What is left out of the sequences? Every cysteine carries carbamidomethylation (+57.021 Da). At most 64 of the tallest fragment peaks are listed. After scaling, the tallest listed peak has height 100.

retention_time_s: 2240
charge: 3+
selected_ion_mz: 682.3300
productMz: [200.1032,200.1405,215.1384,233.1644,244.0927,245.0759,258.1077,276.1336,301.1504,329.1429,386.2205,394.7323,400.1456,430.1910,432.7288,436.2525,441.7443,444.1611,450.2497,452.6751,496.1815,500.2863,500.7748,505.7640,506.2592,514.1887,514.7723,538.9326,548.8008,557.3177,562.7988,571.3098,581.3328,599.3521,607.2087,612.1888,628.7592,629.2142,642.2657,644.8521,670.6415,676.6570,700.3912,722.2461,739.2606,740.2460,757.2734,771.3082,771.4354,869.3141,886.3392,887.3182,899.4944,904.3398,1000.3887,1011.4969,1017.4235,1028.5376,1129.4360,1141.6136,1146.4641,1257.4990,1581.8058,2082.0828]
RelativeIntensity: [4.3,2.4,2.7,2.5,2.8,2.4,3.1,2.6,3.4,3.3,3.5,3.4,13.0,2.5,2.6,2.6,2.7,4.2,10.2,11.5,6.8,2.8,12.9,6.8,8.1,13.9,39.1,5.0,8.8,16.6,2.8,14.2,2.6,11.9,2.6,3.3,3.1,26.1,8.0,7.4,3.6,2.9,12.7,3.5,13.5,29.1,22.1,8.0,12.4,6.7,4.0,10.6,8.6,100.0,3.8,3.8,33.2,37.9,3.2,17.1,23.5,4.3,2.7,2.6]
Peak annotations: y_3 (400.1456) | y_4 (514.1887) | y_5 (629.2142) | y_6 (757.2734) | y_7 (904.3398) | y_7++ (452.6751) | y_8 (1017.4235) | y_9 (1146.4641) | b_4 (500.2863) | b_5 (599.3521) | b_6 (700.3912) | b_7 (771.4354) | b_7++ (386.2205) | b_8 (899.4944) | b_8++ (450.2497) | b_9 (1028.5376) | b_9++ (514.7723) | b_10 (1141.6136) | b_10++ (571.3098) | b_11++ (644.8521) | y_2-H2O (245.0759) | y_4-H2O (496.1815) | y_5-NH3 (612.1888) | y_6-H2O (739.2606) | y_6-NH3 (740.2460) | y_7-H2O (886.3392) | y_7-NH3 (887.3182) | y_7-NH3++ (444.1611) | y_8-NH3 (1000.3887) | y_9-NH3 (1129.4360) | y_10-NH3 (1257.4990) | y_10-H2O++ (628.7592) | b_5-H2O (581.3328) | b_9-NH3 (1011.4969) | b_9-H2O++ (505.7640) | b_9-NH3++ (506.2592) | b_10-NH3++ (562.7988) | int AQ (200.1032) | int DQ (244.0927) | int QE (258.1077) | int FQ (276.1336) | int TAQ (301.1504) | int AQE (329.1429) | int TAQE (430.1910)
Best candidate: KKDQVTAQEIFQDNHED, 99%
Theoretical neutral mass: 2043.9498 Da
Explained intensity: 84%
Bonds covered: 11 of 16
From protein: X-ray repair cross-complementing protein 5 (XRCC5, P13010)
Residues: 544-560
Precursor neutral mass: 2043.968 Da
Order not shown by the fragments: K1-Q4, H15-D17

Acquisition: Source organism: Homo sapiens. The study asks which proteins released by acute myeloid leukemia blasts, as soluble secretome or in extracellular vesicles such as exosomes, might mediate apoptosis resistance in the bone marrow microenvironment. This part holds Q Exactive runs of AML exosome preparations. Experimental condition: material: exosomes (extracellular vesicles) from AML blasts; clinical group: acute myeloid leukemia; method: LC-MS/MS, Q Exactive. Acquired with HCD fragmentation.